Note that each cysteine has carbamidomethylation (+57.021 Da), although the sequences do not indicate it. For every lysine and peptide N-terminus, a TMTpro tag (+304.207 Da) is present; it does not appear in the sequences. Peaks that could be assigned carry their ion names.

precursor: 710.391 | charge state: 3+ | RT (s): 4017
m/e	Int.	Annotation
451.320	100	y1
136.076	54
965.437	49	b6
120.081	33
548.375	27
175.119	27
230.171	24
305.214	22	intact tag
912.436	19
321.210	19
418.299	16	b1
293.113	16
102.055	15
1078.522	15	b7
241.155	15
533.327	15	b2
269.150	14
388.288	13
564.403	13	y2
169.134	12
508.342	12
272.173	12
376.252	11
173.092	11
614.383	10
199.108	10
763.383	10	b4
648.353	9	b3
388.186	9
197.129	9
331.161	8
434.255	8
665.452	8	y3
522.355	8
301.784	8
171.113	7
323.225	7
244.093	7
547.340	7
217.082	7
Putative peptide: LDDN(deam)SDIVATDTIK
Assignment confidence: firm, 99%
Competing matches: none found
Mods: deamidation on N4
Molecular formula: C79[13C]14H155N17[15N]4O34
Theoretical neutral mass: 2128.1396 Da
Share of listed intensity explained: 37%
Cleavages seen: 9 of 13
Measured neutral mass: 2128.151 Da
Residues whose order the peaks leave open: S5-D6, V8-D11

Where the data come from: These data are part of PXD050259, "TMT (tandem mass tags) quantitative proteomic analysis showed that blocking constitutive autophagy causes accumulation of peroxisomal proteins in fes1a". Source species: Arabidopsis thaliana. Sample conditions: material: seedlings; medium: MS solid medium. The proteins underwent trypsin digestion. Fragmentation was carried out by HCD, with Q Exactive HF as the instrument.